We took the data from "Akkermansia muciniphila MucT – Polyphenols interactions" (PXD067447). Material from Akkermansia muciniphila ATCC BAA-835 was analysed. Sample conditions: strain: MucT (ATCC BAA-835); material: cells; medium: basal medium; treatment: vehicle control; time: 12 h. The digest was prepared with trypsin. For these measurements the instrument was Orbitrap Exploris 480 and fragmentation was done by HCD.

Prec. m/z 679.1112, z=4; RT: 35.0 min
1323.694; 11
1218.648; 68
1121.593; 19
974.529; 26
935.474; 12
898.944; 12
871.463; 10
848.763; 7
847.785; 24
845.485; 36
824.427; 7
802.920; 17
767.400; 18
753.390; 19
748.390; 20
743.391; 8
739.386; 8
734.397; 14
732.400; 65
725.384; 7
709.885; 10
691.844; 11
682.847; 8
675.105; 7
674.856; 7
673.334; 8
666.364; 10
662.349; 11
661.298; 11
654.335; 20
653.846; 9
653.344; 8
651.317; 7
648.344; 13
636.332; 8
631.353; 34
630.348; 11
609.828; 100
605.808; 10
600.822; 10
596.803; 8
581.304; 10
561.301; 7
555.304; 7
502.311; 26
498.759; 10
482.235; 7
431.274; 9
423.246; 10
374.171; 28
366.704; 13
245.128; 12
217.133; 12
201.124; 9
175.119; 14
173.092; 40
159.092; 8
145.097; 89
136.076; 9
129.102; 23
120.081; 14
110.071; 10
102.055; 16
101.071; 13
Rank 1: TAGSSHLVKDLADSLPFELTEAQKR (near certain, 99%)
Modified residues: none
Formula: C118H193N33O40
Calculated monoisotopic mass: 2712.4083 Da
Error: +2.7 ppm
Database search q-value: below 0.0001
Protein match: Probable DNA 3'-5' helicase RecG (Amuc_1212, B2URF2)
Location: 263-287
Precursor neutral mass: 2712.416 Da
Order taken from the database: G3-V8, K9-D10, Q23-K24
What each peak is:
1323.694; 11 ?
1218.648; 68 y10
1121.593; 19 y9
974.529; 26 y8
935.474; 12 ?
898.944; 12 ?
871.463; 10 y24³⁺
848.763; 7 ?
847.785; 24 y23³⁺
845.485; 36 y7
824.427; 7 ?
802.920; 17 y14²⁺
767.400; 18 y13²⁺
753.390; 19 b8
748.390; 20 b15²⁺
743.391; 8 ?
739.386; 8 b15-H2O²⁺
734.397; 14 ?
732.400; 65 y6
725.384; 7 ?
709.885; 10 y12²⁺
691.844; 11 b14²⁺
682.847; 8 b14-H2O²⁺
675.105; 7 p-NH3⁴⁺ M+1
674.856; 7 p-NH3⁴⁺
673.334; 8 ?
666.364; 10 y11²⁺
662.349; 11 ?
661.298; 11 ?
654.335; 20 ?
653.846; 9 y24⁴⁺
653.344; 8 ?
651.317; 7 ?
648.344; 13 ?
636.332; 8 ?
631.353; 34 y5
630.348; 11 ?
609.828; 100 y10²⁺
605.808; 10 ?
600.822; 10 y10-H2O²⁺
596.803; 8 ?
581.304; 10 ?
561.301; 7 y9²⁺
555.304; 7 b11²⁺
502.311; 26 y4
498.759; 10 b10²⁺
482.235; 7 ?
431.274; 9 y3
423.246; 10 y7²⁺
374.171; 28 internal PFE
366.704; 13 y6²⁺
245.128; 12 internal PF
217.133; 12 internal PF-CO
201.124; 9 internal SL
175.119; 14 y1
173.092; 40 b2
159.092; 8 ?
145.097; 89 a2
136.076; 9 ?
129.102; 23 ?
120.081; 14 immonium F
110.071; 10 immonium H
102.055; 16 immonium E
101.071; 13 immonium Q